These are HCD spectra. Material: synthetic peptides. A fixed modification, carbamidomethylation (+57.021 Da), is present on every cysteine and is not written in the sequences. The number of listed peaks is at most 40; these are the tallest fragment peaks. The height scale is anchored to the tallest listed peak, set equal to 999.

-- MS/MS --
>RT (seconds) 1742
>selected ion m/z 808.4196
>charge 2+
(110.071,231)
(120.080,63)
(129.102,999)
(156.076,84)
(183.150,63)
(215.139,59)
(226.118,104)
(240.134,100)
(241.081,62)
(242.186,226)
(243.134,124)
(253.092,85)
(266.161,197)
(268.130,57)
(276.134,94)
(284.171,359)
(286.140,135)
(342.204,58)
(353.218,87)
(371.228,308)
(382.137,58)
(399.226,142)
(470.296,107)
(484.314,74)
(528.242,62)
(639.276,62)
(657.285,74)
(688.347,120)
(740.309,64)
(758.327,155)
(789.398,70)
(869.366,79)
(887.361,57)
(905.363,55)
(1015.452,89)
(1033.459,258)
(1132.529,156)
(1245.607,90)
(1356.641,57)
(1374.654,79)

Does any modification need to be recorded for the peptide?
No reportable modification.

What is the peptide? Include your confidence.
LKELVFQTEEDHK
Probability correct: 99%

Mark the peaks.
129.102 is y_1-H2O | 284.171 is y_2 | 371.228 is b_3 | 1033.459 is y_8 | 110.071 is immonium H | 242.186 is b_2 | 266.161 is y_2-H2O | 1132.529 is y_9 | 758.327 is y_6 | 243.134 is int. EL | 470.296 is int. KELV | 276.134 is int. FQ | 1245.607 is y_10 | 1015.452 is y_8-H2O | 353.218 is b_3-H2O | 253.092 is int. DH | 1374.654 is y_11 | 869.366 is y_7-NH3 | 657.285 is y_5 | 484.314 is b_4 | 120.080 is immonium F | 528.242 is y_4 | 639.276 is y_5-H2O | 215.139 is int. EL-CO | 382.137 is int. EDH | 342.204 is int. ELV | 1356.641 is y_11-H2O

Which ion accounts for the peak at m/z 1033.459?
Peak m/z 1033.459 -> y_8: the last 8 residues (FQTEEDHK), charge 1+.

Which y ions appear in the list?
y2, y4, y5, y6, y8, y9, y10 and y11.

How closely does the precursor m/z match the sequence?
Taking 808.4199 as the calculated m/z, the error equals -0.4 ppm.

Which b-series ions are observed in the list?
b2, b3 and b4.